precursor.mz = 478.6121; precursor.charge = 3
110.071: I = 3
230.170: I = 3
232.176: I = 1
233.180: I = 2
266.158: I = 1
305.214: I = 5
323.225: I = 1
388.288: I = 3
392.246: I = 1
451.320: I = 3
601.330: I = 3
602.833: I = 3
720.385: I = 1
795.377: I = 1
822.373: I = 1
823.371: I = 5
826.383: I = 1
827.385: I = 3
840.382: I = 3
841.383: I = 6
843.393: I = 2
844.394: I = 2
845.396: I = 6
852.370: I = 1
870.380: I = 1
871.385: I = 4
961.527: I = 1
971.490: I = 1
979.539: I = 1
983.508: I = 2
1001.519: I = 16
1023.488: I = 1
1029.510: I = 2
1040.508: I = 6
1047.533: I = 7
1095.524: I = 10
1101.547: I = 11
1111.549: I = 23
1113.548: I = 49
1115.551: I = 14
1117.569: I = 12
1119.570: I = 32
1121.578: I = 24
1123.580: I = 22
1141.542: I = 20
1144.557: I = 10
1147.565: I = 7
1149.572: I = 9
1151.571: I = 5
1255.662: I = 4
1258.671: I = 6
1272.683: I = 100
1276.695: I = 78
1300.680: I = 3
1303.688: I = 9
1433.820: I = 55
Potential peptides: no reliable match

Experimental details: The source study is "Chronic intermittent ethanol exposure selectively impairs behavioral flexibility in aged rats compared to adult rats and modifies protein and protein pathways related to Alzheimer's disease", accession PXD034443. In terms of species, the sample is from Rattus norvegicus. Sample details: material: hippocampus; time: aged (70 weeks old at start); tmt mix: ethanol gavage and water gavage rats; fraction: 1. The enzyme used for digestion was trypsin. Mass spectrometer: Q Exactive HF.